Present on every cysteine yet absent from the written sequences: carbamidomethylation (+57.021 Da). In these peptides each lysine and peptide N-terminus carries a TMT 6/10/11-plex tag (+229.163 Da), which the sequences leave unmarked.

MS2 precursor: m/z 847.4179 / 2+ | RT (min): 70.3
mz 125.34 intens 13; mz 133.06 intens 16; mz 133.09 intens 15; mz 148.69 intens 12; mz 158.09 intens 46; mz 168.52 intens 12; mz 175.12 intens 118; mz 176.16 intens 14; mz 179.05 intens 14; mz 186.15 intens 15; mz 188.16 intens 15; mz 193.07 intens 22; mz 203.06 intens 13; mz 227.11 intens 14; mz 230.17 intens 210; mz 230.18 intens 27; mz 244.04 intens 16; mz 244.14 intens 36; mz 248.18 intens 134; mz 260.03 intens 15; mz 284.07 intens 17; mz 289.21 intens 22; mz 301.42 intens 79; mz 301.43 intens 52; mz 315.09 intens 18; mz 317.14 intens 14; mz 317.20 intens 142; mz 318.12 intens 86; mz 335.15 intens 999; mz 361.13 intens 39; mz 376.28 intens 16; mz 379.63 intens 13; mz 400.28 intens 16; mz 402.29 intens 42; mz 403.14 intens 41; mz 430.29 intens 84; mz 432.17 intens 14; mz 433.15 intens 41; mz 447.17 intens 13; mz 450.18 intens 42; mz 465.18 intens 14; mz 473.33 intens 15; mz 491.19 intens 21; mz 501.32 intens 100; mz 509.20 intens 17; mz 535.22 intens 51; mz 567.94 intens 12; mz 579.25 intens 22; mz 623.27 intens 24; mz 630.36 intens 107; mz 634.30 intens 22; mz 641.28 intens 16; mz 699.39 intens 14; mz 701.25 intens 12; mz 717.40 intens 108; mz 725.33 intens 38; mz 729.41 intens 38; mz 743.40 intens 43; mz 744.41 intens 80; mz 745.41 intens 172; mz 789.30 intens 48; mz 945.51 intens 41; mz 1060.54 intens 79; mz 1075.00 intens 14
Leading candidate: SLAESIDDALN[Deamidated]CR (highly likely, 90%)
Modifications: deamidation on N11
Calculated monoisotopic mass: 1692.8192 Da
Error: +1.2 ppm
From protein: IQ motif and SEC7 domain-containing protein 1 (Iqsec1, Q8R0S2)
Species: Mus musculus
Measured neutral mass: 1692.821 Da
Stretches of unproven order: I6-D7, A9-L10
Ions assigned: 158.09 [y1-NH3] | 175.12 [y1] | 230.17 [cleaved tag] | 289.21 [a1] | 317.14 [y2-H2O] | 317.20 [b1] | 318.12 [y2-NH3] | 335.15 [y2] | 402.29 [a2] | 430.29 [b2] | 432.17 [y3-H2O] | 433.15 [y3-NH3] | 450.18 [y3] | 473.33 [a3] | 501.32 [b3] | 630.36 [b4] | 634.30 [y5] | 699.39 [b5-H2O] | 717.40 [b5] | 945.51 [b7] | 1060.54 [b8]

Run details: The sample comes from Mus musculus. Digested with trypsin. Instrument used: Q Exactive HF. Fragmentation used: HCD.